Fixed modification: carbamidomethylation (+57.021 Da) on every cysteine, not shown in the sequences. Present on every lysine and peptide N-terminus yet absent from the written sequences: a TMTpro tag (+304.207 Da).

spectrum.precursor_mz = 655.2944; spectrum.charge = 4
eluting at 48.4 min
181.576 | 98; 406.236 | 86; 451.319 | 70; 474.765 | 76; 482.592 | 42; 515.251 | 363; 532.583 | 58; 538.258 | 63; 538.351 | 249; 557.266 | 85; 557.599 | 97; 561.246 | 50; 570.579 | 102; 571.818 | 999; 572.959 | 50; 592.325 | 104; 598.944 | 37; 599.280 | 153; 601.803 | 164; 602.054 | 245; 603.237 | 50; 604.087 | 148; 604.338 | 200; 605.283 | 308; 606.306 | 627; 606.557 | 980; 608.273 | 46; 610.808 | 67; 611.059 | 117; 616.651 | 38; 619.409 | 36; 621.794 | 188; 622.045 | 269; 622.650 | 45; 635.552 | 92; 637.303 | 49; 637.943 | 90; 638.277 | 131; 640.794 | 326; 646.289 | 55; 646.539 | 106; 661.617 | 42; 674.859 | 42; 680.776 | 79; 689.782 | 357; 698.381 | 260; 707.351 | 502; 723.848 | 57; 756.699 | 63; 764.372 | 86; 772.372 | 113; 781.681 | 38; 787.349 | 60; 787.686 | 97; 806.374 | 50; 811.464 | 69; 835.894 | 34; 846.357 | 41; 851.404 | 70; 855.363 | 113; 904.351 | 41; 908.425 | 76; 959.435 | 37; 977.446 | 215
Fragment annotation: 406.236 is y4++, 451.319 is y1, 474.765 is y5++, 515.251 is y10+++, 538.351 is y2, 571.818 is y7++, 592.325 is b3, 603.237 is b14+++, 605.283 is int. PPHLC, 637.943 is y14+++, 638.277 is y14+++ iso1, 674.859 is y9-H3PO4++, 689.782 is b11-H3PO4++, 698.381 is y3, 707.351 is b4, 723.848 is y9++, 764.372 is b5, 772.372 is y10++, 811.464 is y4, 851.404 is b6, 855.363 is b14-H3PO4++, 904.351 is b14++, 908.425 is b7, 977.446 is b8-H3PO4
Peptide matches:
1. GTEDGSGS[+79.9663]PHS[+79.9663]PPHLCSK (98%)
Formula: C91[13C]14H168N26[15N]4O41P2S; Theoretical neutral mass: 2617.1530 Da; Precursor error: -1.7 ppm; Matched intensity: 47%; From protein: Serine/threonine-protein kinase WNK1 (Wnk1, P83741); Precursor neutral mass: 2617.148 Da; Residues whose order the peaks leave open: G1-E3, H10-S11

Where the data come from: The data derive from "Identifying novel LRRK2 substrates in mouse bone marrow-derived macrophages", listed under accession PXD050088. Sample from Mus musculus. Sample conditions: material: bone marrow-derived macrophages. The protein sample was treated with trypsin for digestion. The instrument was Orbitrap Eclipse, and the fragmentation method was CID.